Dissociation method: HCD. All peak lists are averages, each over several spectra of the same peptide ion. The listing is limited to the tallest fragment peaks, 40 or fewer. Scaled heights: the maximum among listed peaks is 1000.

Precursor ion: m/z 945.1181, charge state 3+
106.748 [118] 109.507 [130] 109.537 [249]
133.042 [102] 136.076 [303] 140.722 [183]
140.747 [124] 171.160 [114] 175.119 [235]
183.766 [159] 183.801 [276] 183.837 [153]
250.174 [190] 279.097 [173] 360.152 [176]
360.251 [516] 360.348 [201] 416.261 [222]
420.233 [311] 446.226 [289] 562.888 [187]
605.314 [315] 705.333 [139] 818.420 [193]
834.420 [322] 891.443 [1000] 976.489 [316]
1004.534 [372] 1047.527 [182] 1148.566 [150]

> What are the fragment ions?
891.443 -> b6, 1004.534 -> b7, 834.420 -> b5, 976.489 -> y9, 605.314 -> b3, 420.233 -> b1, 136.076 -> imm(Y), 175.119 -> y1, 416.261 -> y4, 818.420 -> y7, 1047.527 -> y10, 279.097 -> YD internal, 1148.566 -> y11, 705.333 -> y6, 133.042 -> imm(C(cam))

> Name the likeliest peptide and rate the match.
[iTRAQ8plex]-DANTQGIYDAC[Carbamidomethyl]TATASALC[Carbamidomethyl]EAGIR (almost certain, 99%)

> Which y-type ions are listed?
y1, y4, y6, y7, y9, y10 and y11.